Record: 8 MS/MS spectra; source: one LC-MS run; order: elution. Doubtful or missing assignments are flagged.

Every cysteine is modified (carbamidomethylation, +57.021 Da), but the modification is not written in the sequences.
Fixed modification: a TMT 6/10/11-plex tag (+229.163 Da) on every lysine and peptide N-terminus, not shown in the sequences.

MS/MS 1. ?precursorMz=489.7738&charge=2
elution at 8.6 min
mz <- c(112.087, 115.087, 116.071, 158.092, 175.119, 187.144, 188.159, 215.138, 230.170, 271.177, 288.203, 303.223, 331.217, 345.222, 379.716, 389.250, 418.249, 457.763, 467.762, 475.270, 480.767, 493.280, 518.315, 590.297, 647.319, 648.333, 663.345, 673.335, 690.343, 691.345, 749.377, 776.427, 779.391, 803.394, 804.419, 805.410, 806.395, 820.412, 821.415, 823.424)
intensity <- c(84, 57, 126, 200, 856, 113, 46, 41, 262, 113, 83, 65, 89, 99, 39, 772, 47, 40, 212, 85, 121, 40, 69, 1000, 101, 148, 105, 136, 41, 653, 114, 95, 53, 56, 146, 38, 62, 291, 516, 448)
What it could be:
  TSGDTIR, probability 90%
Monoisotopic mass: 977.5345 Da | Species: Gallus gallus | Order not fixed by the main ion series: none
Peak identities: b(4) (590.297), y(1) (175.119), y(3) (389.250), b(5) (691.345), tag ion (230.170), y(1)-NH3 (158.092), y(6) (648.333), b(5)-H2O (673.335), precursor-H2O++ (480.767), y(2)-NH3 (271.177), int. TI-CO (187.144), a(5) (663.345), b(1) (331.217), b(3) (475.270), imm R-NH3 (112.087), y(2) (288.203), a(1) (303.223), b(2) (418.249), int. TI (215.138)

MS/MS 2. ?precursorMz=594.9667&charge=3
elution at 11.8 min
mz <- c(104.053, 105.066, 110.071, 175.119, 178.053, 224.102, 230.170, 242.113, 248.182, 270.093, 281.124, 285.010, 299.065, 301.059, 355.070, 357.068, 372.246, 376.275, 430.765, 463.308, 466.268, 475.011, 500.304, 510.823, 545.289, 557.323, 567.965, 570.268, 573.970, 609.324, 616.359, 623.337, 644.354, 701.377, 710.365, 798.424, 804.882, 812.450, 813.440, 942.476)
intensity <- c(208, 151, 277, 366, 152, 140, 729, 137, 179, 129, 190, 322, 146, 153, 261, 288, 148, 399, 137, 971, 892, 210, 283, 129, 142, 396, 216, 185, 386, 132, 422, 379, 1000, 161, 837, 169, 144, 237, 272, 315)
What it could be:
  AAQGSPGSGMSCSK, probability 99%
Monoisotopic mass: 1781.8806 Da | Order not fixed by the main ion series: A1-A2, P6-G7, S8-G9
Peak identities: b(5) (644.354), y(2) (463.308), y(4) (710.365), tag ion (230.170), a(5) (616.359), y(1) (376.275), b(4) (557.323), y(3) (623.337), b(9) (942.476), b(3) (500.304), imm M (104.053), y(9)++ (570.268), b(7) (798.424), b(2) (372.246), int. GSP-H2O (224.102), int. GSP (242.113)

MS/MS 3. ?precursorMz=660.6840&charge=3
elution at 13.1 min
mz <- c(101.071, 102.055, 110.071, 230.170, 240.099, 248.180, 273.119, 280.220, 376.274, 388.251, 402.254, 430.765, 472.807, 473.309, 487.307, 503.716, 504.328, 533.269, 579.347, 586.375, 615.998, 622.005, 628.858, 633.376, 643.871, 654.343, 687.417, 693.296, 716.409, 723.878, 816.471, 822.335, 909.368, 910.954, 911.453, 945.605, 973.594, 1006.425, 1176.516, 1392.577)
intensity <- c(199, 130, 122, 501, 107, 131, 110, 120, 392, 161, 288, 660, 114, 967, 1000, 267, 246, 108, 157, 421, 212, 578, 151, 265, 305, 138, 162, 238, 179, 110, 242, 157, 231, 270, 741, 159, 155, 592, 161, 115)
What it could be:
  KSEGLPSECGSVRD picked at isotope +1, probability 90%
Monoisotopic mass: 1978.0195 Da | Order not fixed by the main ion series: K1-E3, G10-D14
Peak identities: b(5)++ (487.307), b(4)++ (430.765), y(9) (1006.425), tag ion (230.170), b(8)++ (643.871), b(3)++ (402.254), y(9)++ (503.716), y(6) (693.296), y(8) (909.368), y(11) (1176.516), a(5) (945.605), b(7)++ (579.347), y(7) (822.335), b(5) (973.594), precursor-H2O+++ (654.343), imm E (102.055), y(2)-NH3 (273.119), b(9)++ (723.878), y(5) (533.269)

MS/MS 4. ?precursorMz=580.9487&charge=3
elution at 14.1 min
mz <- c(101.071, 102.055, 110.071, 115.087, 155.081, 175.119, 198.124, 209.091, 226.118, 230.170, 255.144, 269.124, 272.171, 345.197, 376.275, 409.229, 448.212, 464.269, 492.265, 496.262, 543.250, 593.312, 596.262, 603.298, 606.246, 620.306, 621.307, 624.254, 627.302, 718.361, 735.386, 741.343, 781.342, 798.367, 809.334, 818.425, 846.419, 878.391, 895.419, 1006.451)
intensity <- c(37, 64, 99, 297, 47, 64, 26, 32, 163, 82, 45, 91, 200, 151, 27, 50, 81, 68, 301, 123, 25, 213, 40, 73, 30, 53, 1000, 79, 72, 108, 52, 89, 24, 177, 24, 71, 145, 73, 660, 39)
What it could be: not identified

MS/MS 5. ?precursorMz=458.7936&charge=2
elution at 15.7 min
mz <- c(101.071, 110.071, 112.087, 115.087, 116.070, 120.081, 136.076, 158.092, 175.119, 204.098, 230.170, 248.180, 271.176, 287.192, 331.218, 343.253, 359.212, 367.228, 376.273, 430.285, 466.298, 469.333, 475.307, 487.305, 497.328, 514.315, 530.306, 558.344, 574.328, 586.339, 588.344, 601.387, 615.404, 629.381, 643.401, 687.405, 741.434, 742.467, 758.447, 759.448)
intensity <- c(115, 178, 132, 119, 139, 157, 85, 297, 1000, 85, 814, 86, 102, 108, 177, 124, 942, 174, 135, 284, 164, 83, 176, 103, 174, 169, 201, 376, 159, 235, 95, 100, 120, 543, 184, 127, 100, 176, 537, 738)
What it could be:
  LSGAAIR, probability 45%
  LSGAALR, probability 45%
These differ only by I and L, which have the same mass.
Peak identities (top candidate): y(1) (175.119), tag ion (230.170), b(5) (629.381), b(4) (558.344), y(1)-NH3 (158.092), b(2) (430.285), b(6) (742.467), y(6) (574.328), imm R-NH3 (112.087), b(1) (343.253), b(3) (487.305), y(2)-NH3 (271.176), a(5) (601.387)

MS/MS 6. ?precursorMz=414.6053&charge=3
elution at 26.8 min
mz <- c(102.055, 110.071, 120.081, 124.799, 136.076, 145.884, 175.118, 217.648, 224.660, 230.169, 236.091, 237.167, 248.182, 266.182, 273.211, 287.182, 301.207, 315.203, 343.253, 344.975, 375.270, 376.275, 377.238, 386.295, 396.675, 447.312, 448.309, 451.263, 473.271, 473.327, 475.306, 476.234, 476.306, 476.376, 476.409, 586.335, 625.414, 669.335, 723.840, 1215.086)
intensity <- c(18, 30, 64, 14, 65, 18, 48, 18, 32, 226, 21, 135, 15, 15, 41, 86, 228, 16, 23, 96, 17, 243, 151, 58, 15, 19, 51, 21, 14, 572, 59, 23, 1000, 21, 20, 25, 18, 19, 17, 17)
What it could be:
  FVPPVPK, probability 45%
Peak identities: b(2) (476.306), y(2) (473.327), y(1) (376.275), tag ion (230.169), b(1) (377.238), y(2)++ (237.167), imm F (120.081), a(2) (448.309)

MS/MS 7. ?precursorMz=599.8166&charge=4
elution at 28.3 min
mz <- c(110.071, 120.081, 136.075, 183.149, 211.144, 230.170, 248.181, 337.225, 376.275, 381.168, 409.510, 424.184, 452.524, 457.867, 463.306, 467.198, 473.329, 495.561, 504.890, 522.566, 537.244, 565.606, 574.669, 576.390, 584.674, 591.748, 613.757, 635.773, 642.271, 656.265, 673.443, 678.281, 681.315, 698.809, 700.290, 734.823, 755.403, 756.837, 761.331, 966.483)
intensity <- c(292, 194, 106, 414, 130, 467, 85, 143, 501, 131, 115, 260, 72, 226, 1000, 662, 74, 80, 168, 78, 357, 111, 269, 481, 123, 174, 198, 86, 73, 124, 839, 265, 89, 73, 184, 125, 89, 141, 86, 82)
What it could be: unidentified

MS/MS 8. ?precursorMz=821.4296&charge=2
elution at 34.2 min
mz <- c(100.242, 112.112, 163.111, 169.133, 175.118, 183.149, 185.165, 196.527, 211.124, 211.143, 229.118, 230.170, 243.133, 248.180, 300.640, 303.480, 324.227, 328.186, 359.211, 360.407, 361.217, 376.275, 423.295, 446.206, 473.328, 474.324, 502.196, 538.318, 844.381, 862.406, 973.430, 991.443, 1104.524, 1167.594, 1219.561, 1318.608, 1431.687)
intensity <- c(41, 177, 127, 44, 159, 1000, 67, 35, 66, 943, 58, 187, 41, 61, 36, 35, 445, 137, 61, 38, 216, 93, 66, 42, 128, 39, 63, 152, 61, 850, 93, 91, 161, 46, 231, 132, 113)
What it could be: no peptide assigned

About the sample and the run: The sample analysed here came from Gallus gallus. The study examines how reticuloendotheliosis virus infection changes the proteome of the chicken bursa of Fabricius over time. Uninfected control chickens were compared with chickens 7, 14, 21 and 28 days after intraperitoneal infection, three chickens per group, using TMT labelling with all groups pooled in each multiplexed set. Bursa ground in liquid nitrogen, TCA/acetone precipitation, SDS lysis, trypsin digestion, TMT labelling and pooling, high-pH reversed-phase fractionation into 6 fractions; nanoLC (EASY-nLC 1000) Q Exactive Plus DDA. Sample details: strain: specific-pathogen-free chicken; material: bursa of Fabricius; fraction: 5. Protease: trypsin. Spectra were recorded on Q Exactive Plus using HCD fragmentation.